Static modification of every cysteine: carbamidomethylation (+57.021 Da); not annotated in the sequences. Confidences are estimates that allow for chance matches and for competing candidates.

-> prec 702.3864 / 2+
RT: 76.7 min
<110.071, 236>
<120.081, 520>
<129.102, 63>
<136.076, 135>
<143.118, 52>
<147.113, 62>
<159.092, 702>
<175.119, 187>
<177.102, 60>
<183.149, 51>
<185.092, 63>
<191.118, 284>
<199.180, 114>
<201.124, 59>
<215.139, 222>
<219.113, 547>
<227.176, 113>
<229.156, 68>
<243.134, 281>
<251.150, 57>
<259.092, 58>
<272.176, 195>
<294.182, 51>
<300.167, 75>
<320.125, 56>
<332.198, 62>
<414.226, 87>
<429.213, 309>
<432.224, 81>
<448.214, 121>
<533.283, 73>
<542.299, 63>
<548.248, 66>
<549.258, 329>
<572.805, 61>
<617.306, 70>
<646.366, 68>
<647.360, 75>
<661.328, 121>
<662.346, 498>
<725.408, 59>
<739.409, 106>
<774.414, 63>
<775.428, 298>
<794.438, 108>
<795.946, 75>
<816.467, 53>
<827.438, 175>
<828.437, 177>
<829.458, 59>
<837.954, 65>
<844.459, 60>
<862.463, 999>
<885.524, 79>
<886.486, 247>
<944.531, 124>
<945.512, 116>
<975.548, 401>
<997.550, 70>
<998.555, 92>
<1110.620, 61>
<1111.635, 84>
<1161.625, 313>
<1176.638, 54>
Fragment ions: y1 (175.12); y4 (448.21); y5 (549.26); y6 (662.35); y7 (775.43); y8 (862.46); y9 (975.55); y10 (1161.63); b2 (243.13); b3 (429.21); b4 (542.30); y8-H2O (844.46); y10-NH3++ (572.81); a2 (215.14); internal LL-CO (199.18); internal LS (201.12); internal LL (227.18); Imm-W (159.09)
Shortlist: {"LEWLSLLTSADR": 0.90}
Molecular formula: C63H102N16O20 | Bond coverage: 8 of 11 | Measured neutral mass: 1402.758 Da

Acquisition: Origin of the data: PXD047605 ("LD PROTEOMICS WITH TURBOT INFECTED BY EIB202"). The sample is from Scophthalmus maximus. Sample conditions: material: liver lipid droplets; time: 48 hours post-injection; treatment: PBS injection (control). Digestion was done with trypsin. MS/MS on Q Exactive HF, fragmentation by HCD.